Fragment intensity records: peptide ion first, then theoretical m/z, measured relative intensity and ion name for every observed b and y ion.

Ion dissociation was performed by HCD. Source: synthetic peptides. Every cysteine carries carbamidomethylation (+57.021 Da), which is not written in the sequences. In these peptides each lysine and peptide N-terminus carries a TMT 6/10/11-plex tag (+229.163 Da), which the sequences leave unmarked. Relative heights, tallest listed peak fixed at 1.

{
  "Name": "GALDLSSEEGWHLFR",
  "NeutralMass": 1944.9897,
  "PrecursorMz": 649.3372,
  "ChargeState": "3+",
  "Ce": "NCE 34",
  "data": {"120.081": [0.060, "imm(F)"], "175.119": [0.190, "y1"], "286.669": [0.150, "y4^2+"], "322.187": [0.140, "y2"], "358.229": [0.100, "b2"], "379.708": [0.020, "y5^2+"], "408.219": [0.050, "y6^2+"], "435.271": [0.200, "y3"], "471.313": [0.150, "b3"], "472.741": [0.030, "y7^2+"], "537.262": [0.010, "y8^2+"], "572.330": [0.280, "y4"], "580.778": [0.020, "y9^2+"], "586.340": [1.000, "b4"], "624.294": [0.020, "y10^2+"], "699.424": [0.270, "b5"], "756.370": [0.020, "b12^2+"], "758.410": [0.100, "y5"], "786.456": [0.160, "b6"], "815.431": [0.310, "y6"], "873.488": [0.090, "b7"], "944.474": [0.200, "y7"], "1002.531": [0.080, "b8"], "1073.516": [0.100, "y8"], "1131.573": [0.050, "b9"], "1160.548": [0.160, "y9"], "1188.595": [0.090, "b10"], "1247.580": [0.090, "y10"], "1360.664": [0.010, "y11"], "1374.674": [0.030, "b11"]}
}

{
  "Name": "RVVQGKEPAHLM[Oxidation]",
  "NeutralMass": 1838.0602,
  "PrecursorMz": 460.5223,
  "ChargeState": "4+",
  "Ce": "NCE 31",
  "data": {"166.053": [0.256, "y1"], "279.137": [0.205, "y2"], "419.268": [0.231, "b7^3+"], "451.619": [0.077, "b8^3+"], "475.298": [1.000, "b9^3+"], "520.984": [0.974, "b10^3+"], "558.679": [0.077, "b11^3+"], "628.398": [0.026, "b7^2+"], "712.443": [0.103, "b9^2+"]}
}

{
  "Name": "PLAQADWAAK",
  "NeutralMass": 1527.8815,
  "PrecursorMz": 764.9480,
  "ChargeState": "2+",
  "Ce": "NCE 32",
  "data": {"376.276": [0.833, "y1"], "440.307": [0.500, "b2"], "447.313": [0.500, "y2"], "511.344": [0.500, "b3"], "518.350": [0.333, "y3"], "639.403": [0.500, "b4"], "704.429": [1.000, "y4"], "710.440": [0.167, "b5"], "819.456": [0.333, "y5"], "825.467": [0.833, "b6"], "890.493": [0.333, "y6"], "1018.552": [0.167, "y7"], "1089.589": [0.167, "y8"]}
}

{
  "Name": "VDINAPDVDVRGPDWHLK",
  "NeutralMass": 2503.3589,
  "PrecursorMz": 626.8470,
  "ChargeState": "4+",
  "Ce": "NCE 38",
  "data": {"313.713": [0.520, "y3^2+"], "329.239": [0.120, "b1"], "376.276": [0.770, "y1"], "406.753": [0.360, "y4^2+"], "444.266": [0.660, "b2"], "446.261": [0.230, "y9^3+"], "489.360": [1.000, "y2"], "517.626": [0.070, "y11^3+"], "541.303": [0.030, "y7^2+"], "557.350": [0.360, "b3"], "588.319": [0.120, "y13^3+"], "611.998": [0.010, "y14^3+"], "619.354": [0.030, "y8^2+"], "626.419": [0.100, "y3"], "668.888": [0.230, "y9^2+"], "671.393": [0.510, "b4"], "712.391": [0.030, "b11^2+"], "726.401": [0.080, "y10^2+"], "742.430": [0.210, "b5"], "775.936": [0.090, "y11^2+"], "812.498": [0.070, "y4"], "833.449": [0.090, "y12^2+"], "846.941": [0.350, "b14^2+"], "881.976": [0.210, "y13^2+"], "917.494": [0.020, "y14^2+"], "939.981": [0.050, "b15^2+"], "954.509": [0.070, "b7"], "1081.599": [0.020, "y7"], "1168.605": [0.070, "b9"]}
}

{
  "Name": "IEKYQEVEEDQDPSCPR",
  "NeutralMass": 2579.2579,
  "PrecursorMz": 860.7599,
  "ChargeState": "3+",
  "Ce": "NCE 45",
  "data": {"175.119": [0.080, "y1"], "272.172": [0.140, "y2"], "343.254": [0.100, "b1"], "415.281": [0.050, "b3^2+"], "432.202": [0.030, "y3"], "472.297": [0.120, "b2"], "496.813": [0.050, "b4^2+"], "519.234": [0.030, "y4"], "560.842": [0.100, "b5^2+"], "616.287": [1.000, "y5"], "625.363": [0.150, "b6^2+"], "674.897": [0.030, "b7^2+"], "739.419": [0.030, "b8^2+"], "803.940": [0.010, "b9^2+"], "829.555": [0.020, "b3"], "859.373": [0.050, "y7"], "861.454": [0.030, "b10^2+"], "974.400": [0.020, "y8"], "992.618": [0.020, "b4"], "1103.442": [0.010, "y9"], "1120.677": [0.020, "b5"], "1249.719": [0.010, "b6"]}
}